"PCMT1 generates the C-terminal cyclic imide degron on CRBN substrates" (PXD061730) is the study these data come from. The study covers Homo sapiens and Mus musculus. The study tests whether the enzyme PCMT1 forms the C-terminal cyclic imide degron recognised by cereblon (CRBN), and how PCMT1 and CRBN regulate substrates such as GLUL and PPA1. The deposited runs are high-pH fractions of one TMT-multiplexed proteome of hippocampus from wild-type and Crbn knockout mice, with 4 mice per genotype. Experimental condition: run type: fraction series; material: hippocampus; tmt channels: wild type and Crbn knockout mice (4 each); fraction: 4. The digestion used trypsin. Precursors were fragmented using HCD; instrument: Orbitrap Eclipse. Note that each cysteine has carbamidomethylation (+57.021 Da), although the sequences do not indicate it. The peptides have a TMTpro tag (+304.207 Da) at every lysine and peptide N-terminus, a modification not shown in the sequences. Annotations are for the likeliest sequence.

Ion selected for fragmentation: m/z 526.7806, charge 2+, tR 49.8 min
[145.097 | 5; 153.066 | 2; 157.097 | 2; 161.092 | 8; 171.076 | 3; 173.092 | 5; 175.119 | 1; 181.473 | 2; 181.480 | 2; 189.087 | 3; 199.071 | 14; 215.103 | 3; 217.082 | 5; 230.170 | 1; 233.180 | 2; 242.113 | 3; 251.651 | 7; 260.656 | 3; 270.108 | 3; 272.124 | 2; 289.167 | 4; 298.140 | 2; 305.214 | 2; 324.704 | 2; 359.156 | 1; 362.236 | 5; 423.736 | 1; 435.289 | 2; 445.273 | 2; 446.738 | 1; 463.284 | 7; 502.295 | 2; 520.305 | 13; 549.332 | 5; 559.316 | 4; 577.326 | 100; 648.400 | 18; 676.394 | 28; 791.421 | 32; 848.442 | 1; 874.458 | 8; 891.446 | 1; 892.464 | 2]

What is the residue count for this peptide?
It contains 9 residues.

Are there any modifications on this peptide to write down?
No, none.

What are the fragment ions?
577.326 -> b4, 791.421 -> b6, 676.394 -> b5, 648.400 -> a5, 199.071 -> DT-H2O internal, 520.305 -> b3, 874.458 -> b7-H2O, 161.092 -> y2, 463.284 -> b2, 217.082 -> DT internal, 549.332 -> a4, 145.097 -> TA-CO internal, 173.092 -> TA internal, 362.236 -> b1, 559.316 -> b4-H2O, 189.087 -> DT-CO internal, 215.103 -> VD internal, 445.273 -> b2-H2O, 157.097 -> GV internal, 502.295 -> b3-H2O, 305.214 -> whole tag, 272.124 -> GVD internal, 435.289 -> a2, 892.464 -> b7, 359.156 -> y4-H2O

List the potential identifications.
GTGGVDTAA (confidence 0.99)